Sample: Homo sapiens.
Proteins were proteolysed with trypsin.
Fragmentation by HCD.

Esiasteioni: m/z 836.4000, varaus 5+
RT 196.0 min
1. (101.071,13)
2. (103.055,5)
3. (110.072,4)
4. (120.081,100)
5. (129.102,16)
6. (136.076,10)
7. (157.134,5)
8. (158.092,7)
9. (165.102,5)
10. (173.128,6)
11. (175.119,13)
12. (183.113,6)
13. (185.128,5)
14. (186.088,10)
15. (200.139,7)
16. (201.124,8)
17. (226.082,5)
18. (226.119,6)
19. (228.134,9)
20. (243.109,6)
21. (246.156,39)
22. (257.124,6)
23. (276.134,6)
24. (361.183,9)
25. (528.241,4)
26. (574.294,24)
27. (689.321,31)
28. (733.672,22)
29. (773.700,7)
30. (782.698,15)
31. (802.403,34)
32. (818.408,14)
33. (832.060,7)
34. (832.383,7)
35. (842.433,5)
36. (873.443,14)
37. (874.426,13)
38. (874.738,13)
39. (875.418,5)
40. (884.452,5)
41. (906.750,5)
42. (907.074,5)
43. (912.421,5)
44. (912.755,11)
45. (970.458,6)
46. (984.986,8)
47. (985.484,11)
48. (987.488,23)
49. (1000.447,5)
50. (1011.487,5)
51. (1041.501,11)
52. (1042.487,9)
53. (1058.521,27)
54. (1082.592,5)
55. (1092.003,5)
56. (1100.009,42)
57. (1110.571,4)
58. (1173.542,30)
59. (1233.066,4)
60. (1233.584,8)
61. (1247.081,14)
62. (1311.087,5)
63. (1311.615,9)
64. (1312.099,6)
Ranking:
1. VTSHQNRVGPDTERIYDDDFFQNLDGVANALDNVDAR as its M+1 isotope (0.90)
Modified residues: none | Elemental formula: C177H270N54O64 | Monoisotopic mass: 4175.9533 Da | Matched intensity: 77% | Backbone bonds with an ion: 16 of 36 | Protein: Ubiquitin-like modifier-activating enzyme 1 (UBA1, P22314) | Organism: Homo sapiens | Observed mass: 4176.964 Da (M+1 peak)
Annotated peaks:
1. (101.071,13) "immonium Q"
2. (103.055,5) "?"
3. (110.072,4) "immonium H"
4. (120.081,100) "immonium F"
5. (129.102,16) "?"
6. (136.076,10) "immonium Y"
7. (157.134,5) "internal AL-CO"
8. (158.092,7) "y1-NH3+"
9. (165.102,5) "?"
10. (173.128,6) "a2+"
11. (175.119,13) "y1+"
12. (183.113,6) "b2-H2O+"
13. (185.128,5) "internal AL"
14. (186.088,10) "internal AN"
15. (200.139,7) "internal NL-CO"
16. (201.124,8) "b2+"
17. (226.082,5) "?"
18. (226.119,6) "?"
19. (228.134,9) "internal NL"
20. (243.109,6) "internal QN"
21. (246.156,39) "y2+"
22. (257.124,6) "internal ANA"
23. (276.134,6) "internal FQ"
24. (361.183,9) "y3+"
25. (528.241,4) "?"
26. (574.294,24) "y5+"
27. (689.321,31) "y6+"
28. (733.672,22) "b19+++"
29. (773.700,7) "?"
30. (782.698,15) "b20+++"
31. (802.403,34) "y7+"
32. (818.408,14) "?"
33. (832.060,7) "?"
34. (832.383,7) "?"
35. (842.433,5) "?"
36. (873.443,14) "y8+"
37. (874.426,13) "?"
38. (874.738,13) "?"
39. (875.418,5) "?"
40. (884.452,5) "?"
41. (906.750,5) "?"
42. (907.074,5) "?"
43. (912.421,5) "b23+++"
44. (912.755,11) "b23+++ isotope"
45. (970.458,6) "y9-NH3+"
46. (984.986,8) "b17++"
47. (985.484,11) "b17++ isotope"
48. (987.488,23) "y9+"
49. (1000.447,5) "?"
50. (1011.487,5) "?"
51. (1041.501,11) "y10-NH3+"
52. (1042.487,9) "b18++"
53. (1058.521,27) "y10+"
54. (1082.592,5) "?"
55. (1092.003,5) "?"
56. (1100.009,42) "b19++"
57. (1110.571,4) "?"
58. (1173.542,30) "b20++"
59. (1233.066,4) "?"
60. (1233.584,8) "?"
61. (1247.081,14) "b21++"
62. (1311.087,5) "?"
63. (1311.615,9) "?"
64. (1312.099,6) "?"